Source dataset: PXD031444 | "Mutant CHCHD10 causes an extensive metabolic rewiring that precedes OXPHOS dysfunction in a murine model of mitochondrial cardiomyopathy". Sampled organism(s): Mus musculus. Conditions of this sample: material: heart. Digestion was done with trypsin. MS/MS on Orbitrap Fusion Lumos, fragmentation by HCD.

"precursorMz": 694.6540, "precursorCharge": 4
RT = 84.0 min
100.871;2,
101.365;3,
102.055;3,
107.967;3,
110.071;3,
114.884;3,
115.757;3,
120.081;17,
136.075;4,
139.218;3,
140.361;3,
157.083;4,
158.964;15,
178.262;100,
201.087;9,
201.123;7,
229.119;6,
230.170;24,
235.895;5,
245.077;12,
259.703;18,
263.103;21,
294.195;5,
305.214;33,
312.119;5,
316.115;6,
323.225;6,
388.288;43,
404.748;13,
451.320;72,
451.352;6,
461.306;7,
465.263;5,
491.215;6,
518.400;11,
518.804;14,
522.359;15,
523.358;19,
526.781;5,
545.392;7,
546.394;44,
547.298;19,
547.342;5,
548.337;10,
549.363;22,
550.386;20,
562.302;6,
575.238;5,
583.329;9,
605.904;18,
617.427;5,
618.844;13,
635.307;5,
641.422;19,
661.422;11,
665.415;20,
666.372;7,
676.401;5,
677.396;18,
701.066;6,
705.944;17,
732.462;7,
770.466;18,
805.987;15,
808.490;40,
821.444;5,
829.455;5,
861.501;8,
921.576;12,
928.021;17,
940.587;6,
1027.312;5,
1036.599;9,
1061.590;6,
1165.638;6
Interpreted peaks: 451.320 y1 +K[TMTpro]; 550.386 y2 +V; 665.415 y3 +D; 549.363 y4++ +K[TMTpro]; 605.904 y5++ +I; 641.422 y6++ +A; 705.944 y7++ +E; 770.466 y8++ +E; 805.987 y9++ +A; 928.021 y11++ +DE; 546.394 b2 +K[TMTpro]I; 808.490 b4 +FD; 404.748 b4++; 921.576 b5 +I; 1036.599 b6 +D; 518.804 b6++; 1165.638 b7 +E; 583.329 b7++; 618.844 b8++ +A; 861.501 y10-H2O++; 518.400 a2; 201.087 internal EA; 201.123 internal DI-CO; 229.119 internal DI; 245.077 internal DE; 263.103 internal FD; 316.115 internal DEA; 491.215 internal FDID; 548.337 internal K[TMTpro]D; 617.427 internal AIK[TMTpro]; 661.422 internal IK[TMTpro]D; 732.462 internal AIK[TMTpro]D; 102.055 imm(E); 120.081 imm(F); 305.214 intact tag
Suggested sequence: K[TMTpro]IFDIDEAEEAIK[TMTpro]DVK[TMTpro] [99%]
Chemical formula: C107[13C]21H210N22[15N]6O38 | Matched intensity: 58% | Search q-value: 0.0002 | Protein: Eukaryotic translation initiation factor 2 subunit 2 (Eif2s2, Q99L45) | Species: Mus musculus | Precursor neutral mass: 2774.587 Da